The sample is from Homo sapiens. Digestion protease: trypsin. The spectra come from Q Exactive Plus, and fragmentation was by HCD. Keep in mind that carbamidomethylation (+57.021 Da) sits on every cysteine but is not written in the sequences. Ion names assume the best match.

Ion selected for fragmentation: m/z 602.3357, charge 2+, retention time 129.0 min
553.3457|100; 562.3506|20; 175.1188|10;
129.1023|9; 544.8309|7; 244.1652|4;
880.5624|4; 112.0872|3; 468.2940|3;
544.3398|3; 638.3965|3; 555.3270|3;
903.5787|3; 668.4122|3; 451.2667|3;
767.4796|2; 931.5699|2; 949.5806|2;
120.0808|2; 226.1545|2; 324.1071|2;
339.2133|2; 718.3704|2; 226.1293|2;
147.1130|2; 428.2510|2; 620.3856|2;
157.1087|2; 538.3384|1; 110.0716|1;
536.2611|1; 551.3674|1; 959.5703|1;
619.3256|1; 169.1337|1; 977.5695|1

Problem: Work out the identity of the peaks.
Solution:
175.1188 y(1)
468.2940 y(4)
555.3270 y(5)
668.4122 y(6)
767.4796 y(7)
880.5624 y(8)
324.1071 b(2)
536.2611 b(4)
157.1087 y(1)-H2O
451.2667 y(4)-NH3
949.5806 y(9)-H3PO4
226.1293 b(2)-H3PO4
339.2133 b(3)-H3PO4
551.3674 b(5)-H3PO4
638.3965 b(6)-H3PO4
718.3704 b(6)-H2O
931.5699 b(9)-H3PO4
553.3457 prec-H3PO4(2+)
112.0872 immonium R-NH3

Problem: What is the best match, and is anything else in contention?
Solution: RS[Phospho]LVISPPVR, firm, 99%